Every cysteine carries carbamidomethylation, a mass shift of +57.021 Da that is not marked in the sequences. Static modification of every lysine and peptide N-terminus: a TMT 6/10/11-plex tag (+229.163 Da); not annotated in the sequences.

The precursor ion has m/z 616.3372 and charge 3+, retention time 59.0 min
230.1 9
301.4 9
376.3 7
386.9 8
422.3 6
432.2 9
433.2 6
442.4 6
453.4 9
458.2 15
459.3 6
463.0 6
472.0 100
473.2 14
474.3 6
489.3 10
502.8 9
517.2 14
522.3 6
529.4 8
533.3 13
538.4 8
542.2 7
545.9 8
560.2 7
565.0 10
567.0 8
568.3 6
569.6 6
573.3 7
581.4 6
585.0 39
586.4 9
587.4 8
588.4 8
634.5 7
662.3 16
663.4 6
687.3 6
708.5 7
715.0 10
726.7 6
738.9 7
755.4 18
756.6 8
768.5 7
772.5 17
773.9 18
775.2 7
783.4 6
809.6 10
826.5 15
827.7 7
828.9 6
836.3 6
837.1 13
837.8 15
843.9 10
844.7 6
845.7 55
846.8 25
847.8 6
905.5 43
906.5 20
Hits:
#1 AMTEQDVAGLLASRR (near certain)
Mods: only the fixed ones; Elemental formula: C74[13C]4H136N23[15N]O25S; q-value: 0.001; Observed mass: 1845.990 Da; Residues whose order the peaks leave open: Q5-D6, A12-R14
Marked peaks: y4 at 489.3 | y7 at 772.5 | y7++ at 386.9 | y8++ at 422.3 | y9++ at 472.0 | y13++ at 708.5 | y14++ at 773.9 | b2 at 432.2 | b3 at 533.3 | b4 at 662.3 | b6 at 905.5 | b7++ at 502.8 | b8++ at 538.4 | b9++ at 567.0 | b14++ at 837.1 | y7-NH3 at 755.4 | b4 isotope at 663.4 | y7-NH3 isotope at 756.6 | b6 isotope at 906.5

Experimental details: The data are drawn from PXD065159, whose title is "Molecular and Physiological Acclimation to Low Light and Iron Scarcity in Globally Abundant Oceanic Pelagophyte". Source organism: Pelagomonas calceolata. Sample conditions: strain: CCMP1756; material: cells; medium: Aquil synthetic seawater; mixed conditions: iron replete, deplete and resupply at high and low light, day and night, plus pooled reference; fraction: 10. Protein cleavage by trypsin. Acquired on LTQ Orbitrap Velos with CID. Fragments were measured at unit resolution, so match them within 0.5 m/z.